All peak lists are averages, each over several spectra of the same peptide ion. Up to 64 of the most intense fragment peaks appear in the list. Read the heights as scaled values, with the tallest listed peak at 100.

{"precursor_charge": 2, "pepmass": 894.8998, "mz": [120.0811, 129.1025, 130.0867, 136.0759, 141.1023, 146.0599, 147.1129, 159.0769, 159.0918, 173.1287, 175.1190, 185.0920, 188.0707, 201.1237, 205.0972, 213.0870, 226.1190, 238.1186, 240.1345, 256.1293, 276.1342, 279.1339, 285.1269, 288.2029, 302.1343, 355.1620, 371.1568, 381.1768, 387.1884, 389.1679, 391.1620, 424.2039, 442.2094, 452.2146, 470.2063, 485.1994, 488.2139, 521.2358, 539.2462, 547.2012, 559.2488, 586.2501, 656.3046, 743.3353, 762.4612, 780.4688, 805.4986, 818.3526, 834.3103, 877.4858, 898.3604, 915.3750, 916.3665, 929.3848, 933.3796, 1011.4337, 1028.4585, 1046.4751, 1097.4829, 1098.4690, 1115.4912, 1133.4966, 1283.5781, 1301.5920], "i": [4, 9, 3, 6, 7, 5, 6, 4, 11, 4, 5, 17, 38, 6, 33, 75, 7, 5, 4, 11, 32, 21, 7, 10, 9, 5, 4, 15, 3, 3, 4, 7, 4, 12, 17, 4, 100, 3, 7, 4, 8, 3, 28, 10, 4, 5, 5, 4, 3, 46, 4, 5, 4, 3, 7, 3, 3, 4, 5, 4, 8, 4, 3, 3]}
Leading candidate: VTGETNTDDLSPAPDAW [firm, 99%]
Calculated mass: 1787.7850 Da | Explained intensity: 63% | Bond coverage: 11 of 16 | Protein: Aconitate hydratase B (acnB, P36683) | Protein positions: 173-189
Identified fragments:
488.2139: y4
213.0870: internal PD
205.0972: y1
276.1342: y2
656.3046: y6
185.0920: internal SP
470.2063: y4-H2O
381.1768: internal PAPD
452.2146: internal PAPDA
159.0918: Imm-W
256.1293: internal SPA
743.3353: y7
1115.4912: b11-H2O
559.2488: y5
933.3796: b9
201.1237: b2
915.3750: b9-H2O
238.1186: internal SPA-H2O
355.1620: internal APDA
240.1345: b3-H2O
1133.4966: b11
916.3665: b9-H2O isotope
391.1620: y3
159.0769: internal TG
818.3526: b8
173.1287: a2
1028.4585: b10-H2O
387.1884: b4
1301.5920: b13
389.1679: internal TGET
1283.5781: b13-H2O

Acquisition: Taxon: Escherichia coli. Method used for fragmentation: HCD.